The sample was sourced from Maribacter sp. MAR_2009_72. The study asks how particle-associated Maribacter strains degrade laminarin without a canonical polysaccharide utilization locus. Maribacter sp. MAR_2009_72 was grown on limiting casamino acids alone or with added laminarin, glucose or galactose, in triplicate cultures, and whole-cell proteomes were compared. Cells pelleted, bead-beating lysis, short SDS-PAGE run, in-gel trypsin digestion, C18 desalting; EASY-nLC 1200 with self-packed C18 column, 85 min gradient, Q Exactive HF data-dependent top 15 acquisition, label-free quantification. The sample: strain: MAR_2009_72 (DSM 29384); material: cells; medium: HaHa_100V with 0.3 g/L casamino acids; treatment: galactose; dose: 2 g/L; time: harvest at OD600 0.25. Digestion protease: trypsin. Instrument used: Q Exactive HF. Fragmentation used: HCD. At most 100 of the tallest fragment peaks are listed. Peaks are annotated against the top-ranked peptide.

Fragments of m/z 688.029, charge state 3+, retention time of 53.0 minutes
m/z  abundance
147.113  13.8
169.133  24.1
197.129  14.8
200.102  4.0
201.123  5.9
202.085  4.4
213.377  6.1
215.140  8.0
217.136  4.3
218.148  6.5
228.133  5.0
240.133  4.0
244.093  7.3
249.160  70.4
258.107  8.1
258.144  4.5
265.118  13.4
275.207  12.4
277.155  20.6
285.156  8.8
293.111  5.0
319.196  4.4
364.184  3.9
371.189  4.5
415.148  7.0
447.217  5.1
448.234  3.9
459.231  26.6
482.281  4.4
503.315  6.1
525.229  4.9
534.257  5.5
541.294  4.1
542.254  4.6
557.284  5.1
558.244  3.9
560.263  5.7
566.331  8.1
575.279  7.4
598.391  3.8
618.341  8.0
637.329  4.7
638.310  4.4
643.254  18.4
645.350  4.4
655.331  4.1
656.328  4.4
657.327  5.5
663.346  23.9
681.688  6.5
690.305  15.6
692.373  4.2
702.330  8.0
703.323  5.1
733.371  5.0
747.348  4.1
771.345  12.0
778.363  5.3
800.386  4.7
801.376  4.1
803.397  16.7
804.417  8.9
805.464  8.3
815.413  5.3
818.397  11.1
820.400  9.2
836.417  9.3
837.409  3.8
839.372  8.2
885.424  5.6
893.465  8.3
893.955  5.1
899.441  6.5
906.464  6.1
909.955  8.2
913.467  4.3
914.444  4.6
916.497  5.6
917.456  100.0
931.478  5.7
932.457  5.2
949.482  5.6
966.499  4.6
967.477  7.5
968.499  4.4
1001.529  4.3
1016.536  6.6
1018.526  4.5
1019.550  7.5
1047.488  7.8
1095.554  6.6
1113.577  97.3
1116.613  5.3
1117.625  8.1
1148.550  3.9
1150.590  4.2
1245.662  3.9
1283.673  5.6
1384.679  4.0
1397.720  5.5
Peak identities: y1 +K at 147.113, y2 +K at 275.207, y4 +ID at 503.315, y5 +D at 618.341, y6 +D at 733.371, y7 +S at 820.400, y8 +P at 917.456, y8++ at 459.231, y9 +V at 1016.536, y10 +P at 1113.577, y10++ at 557.284, y12 +GL at 1283.673, y13 +N at 1397.720, y17++ at 893.465, b2 +YL at 277.155, b3 +S at 364.184, b8 at 836.417, b9 +L at 949.482, y8-H2O at 899.441, y10-H2O at 1095.554, b5-H2O at 534.257, b8-H2O at 818.397, b9-H2O at 931.478, b9-NH3 at 932.457, a2 at 249.160, int. PV-CO at 169.133, int. PV at 197.129, int. LS at 201.123, int. TL at 215.140, int. LN at 228.133, int. LNG at 285.156, int. PSDDID at 643.254
Candidate: YLSSTLNGLPVPSDDIDKK, almost certain
Calculated monoisotopic mass: 2061.0630 Da | Cleavages seen: 14 of 18 | Measured neutral mass: 2061.065 Da